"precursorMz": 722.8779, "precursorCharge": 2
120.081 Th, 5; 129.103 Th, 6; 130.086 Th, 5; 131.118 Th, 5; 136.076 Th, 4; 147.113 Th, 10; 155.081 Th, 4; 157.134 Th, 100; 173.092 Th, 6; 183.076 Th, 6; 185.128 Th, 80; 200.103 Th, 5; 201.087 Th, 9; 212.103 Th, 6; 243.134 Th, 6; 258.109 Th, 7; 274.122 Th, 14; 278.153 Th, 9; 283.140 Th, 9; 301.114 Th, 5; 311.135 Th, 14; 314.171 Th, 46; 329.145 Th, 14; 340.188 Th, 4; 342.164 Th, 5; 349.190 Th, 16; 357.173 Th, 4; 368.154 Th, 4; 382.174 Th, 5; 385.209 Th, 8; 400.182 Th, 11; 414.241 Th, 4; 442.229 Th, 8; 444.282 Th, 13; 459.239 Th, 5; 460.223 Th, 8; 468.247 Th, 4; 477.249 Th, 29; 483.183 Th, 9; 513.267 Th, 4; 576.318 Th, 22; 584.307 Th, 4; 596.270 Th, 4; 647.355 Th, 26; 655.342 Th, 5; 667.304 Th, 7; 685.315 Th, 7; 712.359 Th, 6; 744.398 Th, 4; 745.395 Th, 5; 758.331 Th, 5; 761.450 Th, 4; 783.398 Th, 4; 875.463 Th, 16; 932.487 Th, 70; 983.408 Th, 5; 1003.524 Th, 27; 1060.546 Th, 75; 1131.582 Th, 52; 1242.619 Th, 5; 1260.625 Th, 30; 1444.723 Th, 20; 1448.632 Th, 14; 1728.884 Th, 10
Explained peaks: 147.113 is y1 +K, 278.153 is y2 +M, 349.190 is y3 +A, 477.249 is y4 +Q, 576.318 is y5 +V, 647.355 is y6 +A, 875.463 is y8 +DL, 932.487 is y9 +G, 1003.524 is y10 +A, 1060.546 is y11 +G, 1131.582 is y12 +A, 1260.625 is y13 +E, 185.128 is b2 +AI, 314.171 is b3 +E, 385.209 is b4 +A, 442.229 is b5 +G, 513.267 is b6 +A, 685.315 is b8 +GD, 129.103 is y1-H2O, 130.086 is y1-NH3, 459.239 is y4-H2O, 460.223 is y4-NH3, 1242.619 is y13-H2O, 667.304 is b8-H2O, 157.134 is a2, 173.092 is int EA-CO, 183.076 is int EA-H2O, 200.103 is int QA, 201.087 is int EA, 243.134 is int IE, 258.109 is int EAG, 301.114 is int GAGD, 329.145 is int EAGA
Ranking:
- AIEAGAGDLAVQAMK - secure
Mods: none
Formula: C61H105N17O21S
Calculated monoisotopic mass: 1443.7392 Da
Bonds covered: 13 of 14
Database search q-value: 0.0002

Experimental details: The sample analysed here came from Arabidopsis thaliana. Conditions of this sample: strain: Col-0; material: root; treatment: biotin 150 µM, 1 h; extract: streptavidin pull-down of biotinylated proteins. Proteins were subjected to digestion with trypsin. The mass spectrometer was Q Exactive HF. Charge deconvolution was applied to those fragments whose charge was readable.